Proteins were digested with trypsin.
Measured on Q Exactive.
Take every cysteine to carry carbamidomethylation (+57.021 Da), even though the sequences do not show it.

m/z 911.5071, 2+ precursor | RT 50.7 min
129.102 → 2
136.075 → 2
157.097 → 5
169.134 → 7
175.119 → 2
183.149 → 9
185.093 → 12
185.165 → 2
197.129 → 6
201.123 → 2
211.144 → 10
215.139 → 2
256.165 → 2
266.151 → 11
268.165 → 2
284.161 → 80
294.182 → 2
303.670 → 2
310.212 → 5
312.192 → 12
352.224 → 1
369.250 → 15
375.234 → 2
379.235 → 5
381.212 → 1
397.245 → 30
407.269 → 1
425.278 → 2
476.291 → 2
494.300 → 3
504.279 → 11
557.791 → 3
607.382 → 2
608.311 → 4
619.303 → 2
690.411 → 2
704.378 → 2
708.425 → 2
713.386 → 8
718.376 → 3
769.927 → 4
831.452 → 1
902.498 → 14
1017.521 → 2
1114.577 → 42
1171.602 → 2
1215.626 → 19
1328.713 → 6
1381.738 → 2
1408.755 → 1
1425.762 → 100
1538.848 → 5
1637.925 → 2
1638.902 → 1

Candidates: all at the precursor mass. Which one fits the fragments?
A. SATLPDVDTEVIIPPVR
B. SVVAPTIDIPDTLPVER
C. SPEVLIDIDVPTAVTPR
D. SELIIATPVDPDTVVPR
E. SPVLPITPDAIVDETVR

Answer: E (SPVLPITPDAIVDETVR). Matched b and y ions by option: 1 for A, 1 for B, 3 for C, 1 for D and 24 for E.

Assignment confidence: secure, 99%
Explained peaks: 175.119 = y1; 375.234 = y3; 504.279 = y4; 619.303 = y5; 718.376 = y6; 831.452 = y7; 902.498 = y8; 1017.521 = y9; 1114.577 = y10; 557.791 = y10^2; 1215.626 = y11; 608.311 = y11^2; 1328.713 = y12; 1425.762 = y13; 713.386 = y13^2; 1538.848 = y14; 769.927 = y14^2; 1637.925 = y15; 185.093 = b2; 284.161 = b3; 397.245 = b4; 494.300 = b5; 607.382 = b6; 708.425 = b7; 704.378 = y13-18^2; 266.151 = b3-18; 379.235 = b4-18; 476.291 = b5-18; 690.411 = b7-18; 157.097 = a2; 256.165 = a3; 369.250 = a4; 169.134 = PV-28 internal; 183.149 = LP-28 internal; 197.129 = PV internal; 201.123 = TV internal; 211.144 = LP internal; 215.139 = IT internal; 294.182 = PIT-18 internal; 310.212 = PVL internal; 312.192 = PIT internal; 407.269 = PVLP internal; 425.278 = LPIT internal